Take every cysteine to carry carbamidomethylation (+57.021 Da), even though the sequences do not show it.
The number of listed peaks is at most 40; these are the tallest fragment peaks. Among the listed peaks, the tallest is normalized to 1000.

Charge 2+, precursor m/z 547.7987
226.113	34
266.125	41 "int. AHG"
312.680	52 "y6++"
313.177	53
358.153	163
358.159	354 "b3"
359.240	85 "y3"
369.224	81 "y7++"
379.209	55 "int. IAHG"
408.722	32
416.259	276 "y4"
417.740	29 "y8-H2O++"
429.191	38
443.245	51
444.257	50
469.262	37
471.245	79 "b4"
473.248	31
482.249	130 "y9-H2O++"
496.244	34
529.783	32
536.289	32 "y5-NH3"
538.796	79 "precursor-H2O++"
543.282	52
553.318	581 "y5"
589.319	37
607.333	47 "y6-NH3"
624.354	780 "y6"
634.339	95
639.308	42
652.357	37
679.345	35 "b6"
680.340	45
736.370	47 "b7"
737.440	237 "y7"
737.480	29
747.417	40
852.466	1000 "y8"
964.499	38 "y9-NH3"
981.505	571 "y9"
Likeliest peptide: IEDIAHGLAR
Posterior probability: 99%
Modifications: none
Formula: C47H79N15O15
Monoisotopic mass: 1093.5880 Da
Explained intensity: 83%
Bonds covered: 7 of 9
Protein: HD family metal-dependent phosphohydrolase (CCNA_03892, A0A0H3ICY6)
Position in protein: 35-44
Protein's organism: Caulobacter vibrioides
Precursor neutral mass: 1093.583 Da
Stretches of unproven order: L8-R10

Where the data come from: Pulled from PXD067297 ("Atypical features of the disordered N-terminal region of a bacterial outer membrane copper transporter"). The biological source of the sample is Caulobacter vibrioides NA1000. The sample: strain: NA1000; medium: PYE. Digested with trypsin. What were the spectra measured on? timsTOF Pro.